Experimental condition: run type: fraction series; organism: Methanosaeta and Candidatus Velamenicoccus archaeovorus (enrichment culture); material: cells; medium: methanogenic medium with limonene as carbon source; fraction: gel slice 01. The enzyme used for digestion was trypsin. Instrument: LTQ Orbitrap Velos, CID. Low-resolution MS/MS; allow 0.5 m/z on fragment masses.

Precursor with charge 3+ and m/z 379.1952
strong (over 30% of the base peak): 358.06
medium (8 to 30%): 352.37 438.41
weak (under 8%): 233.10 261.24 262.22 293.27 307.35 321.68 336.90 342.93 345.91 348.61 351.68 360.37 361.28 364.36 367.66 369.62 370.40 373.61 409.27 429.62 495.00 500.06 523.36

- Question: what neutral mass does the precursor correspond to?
  First m/z − 1.00728, then × 3: 1134.564 Da.

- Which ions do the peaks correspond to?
  523.36 y4, 360.37 y6²⁺ +PV, 438.41 y7²⁺ +R, 495.00 y8²⁺ +L, 307.35 b5²⁺

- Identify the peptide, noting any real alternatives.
  M[Oxidation]LRPVNM[Oxidation]SR, 99%

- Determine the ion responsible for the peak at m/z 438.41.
  You are looking at y7²⁺ at m/z 438.41, which corresponds to the last 7 residues (RPVNMSR), charge 2+.

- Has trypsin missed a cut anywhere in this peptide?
  It has none.